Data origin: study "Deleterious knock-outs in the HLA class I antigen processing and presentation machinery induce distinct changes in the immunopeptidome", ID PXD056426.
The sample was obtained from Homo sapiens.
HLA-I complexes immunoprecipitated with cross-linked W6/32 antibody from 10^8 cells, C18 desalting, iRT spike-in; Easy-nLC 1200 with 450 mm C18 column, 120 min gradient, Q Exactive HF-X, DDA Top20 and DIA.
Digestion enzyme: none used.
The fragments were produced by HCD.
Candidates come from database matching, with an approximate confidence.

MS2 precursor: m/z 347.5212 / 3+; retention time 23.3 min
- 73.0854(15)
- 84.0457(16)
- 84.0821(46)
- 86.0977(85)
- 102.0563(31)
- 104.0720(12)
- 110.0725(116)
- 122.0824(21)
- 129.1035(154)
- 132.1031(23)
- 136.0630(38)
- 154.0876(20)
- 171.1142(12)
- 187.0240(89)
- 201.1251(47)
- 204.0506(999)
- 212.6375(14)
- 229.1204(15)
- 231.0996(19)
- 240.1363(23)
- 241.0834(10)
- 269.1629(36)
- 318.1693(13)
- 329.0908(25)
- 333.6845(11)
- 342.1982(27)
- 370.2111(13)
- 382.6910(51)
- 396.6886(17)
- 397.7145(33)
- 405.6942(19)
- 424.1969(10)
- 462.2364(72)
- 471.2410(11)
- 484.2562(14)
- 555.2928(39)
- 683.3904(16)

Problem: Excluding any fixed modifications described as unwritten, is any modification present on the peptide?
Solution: No, none to report.

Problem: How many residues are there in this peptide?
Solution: Number of residues: 9.

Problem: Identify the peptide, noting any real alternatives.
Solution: VEEKANTHL
Confidence: high

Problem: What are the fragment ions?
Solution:
84.0457 → imm E-18
84.0821 → imm K-17
86.0977 → imm L/I
102.0563 → imm E
110.0725 → imm H
132.1031 → y_1
201.1251 → a_2
229.1204 → b_2
269.1629 → y_2
333.6845 → y_6-17(2+)
342.1982 → y_6(2+)
370.2111 → y_3
397.7145 → y_7-18(2+)
424.1969 → internal-ANTH
462.2364 → y_8-18(2+)
471.2410 → y_8(2+)
484.2562 → y_4
555.2928 → y_5
683.3904 → y_6

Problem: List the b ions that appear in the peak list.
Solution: b2.

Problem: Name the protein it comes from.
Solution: Tetratricopeptide repeat protein 19, mitochondrial (TTC19, Q6DKK2), residues 226 to 234.